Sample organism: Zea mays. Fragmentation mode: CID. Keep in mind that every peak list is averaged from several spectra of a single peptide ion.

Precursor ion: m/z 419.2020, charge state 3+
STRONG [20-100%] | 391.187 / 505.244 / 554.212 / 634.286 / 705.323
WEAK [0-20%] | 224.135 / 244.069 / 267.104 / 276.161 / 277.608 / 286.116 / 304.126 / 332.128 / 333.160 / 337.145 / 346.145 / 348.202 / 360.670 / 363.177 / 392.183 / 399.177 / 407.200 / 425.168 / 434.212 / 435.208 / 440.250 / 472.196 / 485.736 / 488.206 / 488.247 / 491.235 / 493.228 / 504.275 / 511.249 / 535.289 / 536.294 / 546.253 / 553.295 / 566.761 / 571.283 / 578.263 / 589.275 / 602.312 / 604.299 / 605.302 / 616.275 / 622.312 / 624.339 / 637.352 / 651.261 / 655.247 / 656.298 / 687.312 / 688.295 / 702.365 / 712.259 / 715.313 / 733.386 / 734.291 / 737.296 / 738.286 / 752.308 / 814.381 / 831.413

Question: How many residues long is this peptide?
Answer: Its length is 11 residues.

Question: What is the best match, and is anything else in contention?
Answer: SEAHEPTIDTR (prob. 99%)

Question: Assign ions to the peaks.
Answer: y2 at 276.161; b5++ at 277.608; y3 at 391.187; y7-H2O++ at 407.200; b4 at 425.168; y4 at 504.275; y9-H2O++ at 511.249; b5 at 554.212; b6 at 651.261; y6 at 702.365; b7-H2O at 734.291; b7 at 752.308; y7-NH3 at 814.381; y7 at 831.413

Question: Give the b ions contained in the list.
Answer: b4, b5, b6 and b7.

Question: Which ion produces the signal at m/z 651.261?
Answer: m/z: 651.261 | Ion: b6 | Description: the first 6 residues (SEAHEP), charge 1+

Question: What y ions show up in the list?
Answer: y2, y3, y4, y6 and y7.